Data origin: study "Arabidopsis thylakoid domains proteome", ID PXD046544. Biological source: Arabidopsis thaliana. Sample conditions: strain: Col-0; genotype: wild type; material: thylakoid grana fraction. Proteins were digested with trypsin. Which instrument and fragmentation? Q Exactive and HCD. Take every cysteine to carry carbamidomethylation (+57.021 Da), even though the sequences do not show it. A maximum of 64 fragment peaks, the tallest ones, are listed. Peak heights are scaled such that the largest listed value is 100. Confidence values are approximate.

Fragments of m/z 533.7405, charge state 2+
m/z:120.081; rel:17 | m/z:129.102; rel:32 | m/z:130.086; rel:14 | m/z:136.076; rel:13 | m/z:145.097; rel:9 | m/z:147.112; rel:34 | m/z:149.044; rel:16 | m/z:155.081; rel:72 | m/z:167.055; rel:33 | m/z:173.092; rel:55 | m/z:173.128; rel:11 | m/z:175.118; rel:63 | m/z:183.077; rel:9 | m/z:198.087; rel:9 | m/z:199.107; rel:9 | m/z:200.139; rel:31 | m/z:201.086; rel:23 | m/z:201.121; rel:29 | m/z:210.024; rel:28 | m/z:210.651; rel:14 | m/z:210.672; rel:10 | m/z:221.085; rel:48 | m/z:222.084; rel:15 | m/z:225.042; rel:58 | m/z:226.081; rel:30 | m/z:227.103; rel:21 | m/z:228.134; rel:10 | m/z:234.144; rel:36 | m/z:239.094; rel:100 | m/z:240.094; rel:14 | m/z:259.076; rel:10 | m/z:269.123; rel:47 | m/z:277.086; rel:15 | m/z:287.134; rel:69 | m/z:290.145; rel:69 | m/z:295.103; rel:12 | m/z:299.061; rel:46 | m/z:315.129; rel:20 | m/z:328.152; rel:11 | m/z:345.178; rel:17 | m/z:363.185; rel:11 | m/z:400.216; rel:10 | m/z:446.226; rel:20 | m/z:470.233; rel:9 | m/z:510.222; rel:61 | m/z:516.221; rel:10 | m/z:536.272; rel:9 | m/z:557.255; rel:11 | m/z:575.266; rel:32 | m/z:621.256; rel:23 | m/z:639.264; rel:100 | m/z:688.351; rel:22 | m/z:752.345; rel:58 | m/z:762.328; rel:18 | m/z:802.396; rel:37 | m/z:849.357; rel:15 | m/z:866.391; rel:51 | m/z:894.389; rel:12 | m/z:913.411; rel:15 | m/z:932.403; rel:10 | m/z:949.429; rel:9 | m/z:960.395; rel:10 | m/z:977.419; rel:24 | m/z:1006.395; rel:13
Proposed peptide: (fo)-ATNLEM(ox)ESK [75%] or AT(fo)NLEM(ox)ESK [10%]
Same sequence; the site is what is uncertain.
Fragment matches for the first candidate:
m/z 147.112: y1+
m/z 234.144: y2+
m/z 363.185: y3+
m/z 510.222: y4+
m/z 639.264: y5+
m/z 752.345: y6+
m/z 866.391: y7+
m/z 201.086: b2+
m/z 315.129: b3+
m/z 557.255: b5+
m/z 129.102: y1-H2O+
m/z 130.086: y1-NH3+
m/z 345.178: y3-H2O+
m/z 446.226: y4-CH4SO+
m/z 575.266: y5-CH4SO+
m/z 621.256: y5-H2O+
m/z 688.351: y6-CH4SO+
m/z 802.396: y7-CH4SO+
m/z 849.357: y7-NH3+
m/z 949.429: y8-H2O+
m/z 183.077: b2-H2O+
m/z 173.092: a2+
m/z 287.134: a3+